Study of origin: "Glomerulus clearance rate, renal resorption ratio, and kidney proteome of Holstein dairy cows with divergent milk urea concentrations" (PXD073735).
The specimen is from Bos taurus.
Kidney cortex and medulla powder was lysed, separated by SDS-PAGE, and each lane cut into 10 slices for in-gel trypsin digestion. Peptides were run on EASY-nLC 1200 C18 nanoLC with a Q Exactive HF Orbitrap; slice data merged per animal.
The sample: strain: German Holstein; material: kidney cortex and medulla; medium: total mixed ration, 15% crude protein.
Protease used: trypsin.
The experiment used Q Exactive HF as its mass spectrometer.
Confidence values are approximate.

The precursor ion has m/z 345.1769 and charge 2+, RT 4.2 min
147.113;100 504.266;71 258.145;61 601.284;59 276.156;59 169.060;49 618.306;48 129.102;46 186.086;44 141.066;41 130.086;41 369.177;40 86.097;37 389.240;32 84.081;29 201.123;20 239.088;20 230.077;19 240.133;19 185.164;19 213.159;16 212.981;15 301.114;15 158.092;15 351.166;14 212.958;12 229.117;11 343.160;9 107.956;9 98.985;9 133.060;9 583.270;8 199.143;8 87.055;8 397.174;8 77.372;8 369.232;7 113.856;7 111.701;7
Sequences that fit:
1. AGGDLEK 98%
PTMs: none
Chemical formula: C28H48N8O12
Calculated mass: 688.3392 Da
Error: +0.1 ppm
Explained intensity: 68%
Backbone bonds with an ion: 5 of 6
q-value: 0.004
Organism: Bos taurus
Residues the ladder does not order: none
Assignments:
y1+: 147.113
y4+: 504.266
y2-H2O+: 258.145
y6-NH3+: 601.284
y2+: 276.156
y6+: 618.306
y1-H2O+: 129.102
b3+: 186.086
y1-NH3+: 130.086
imm L/I: 86.097
y3+: 389.240
imm K-NH3: 84.081
DL-CO internal: 201.123
GGD internal: 230.077
b4+: 301.114
a3+: 158.092
DL internal: 229.117
GGDL internal: 343.160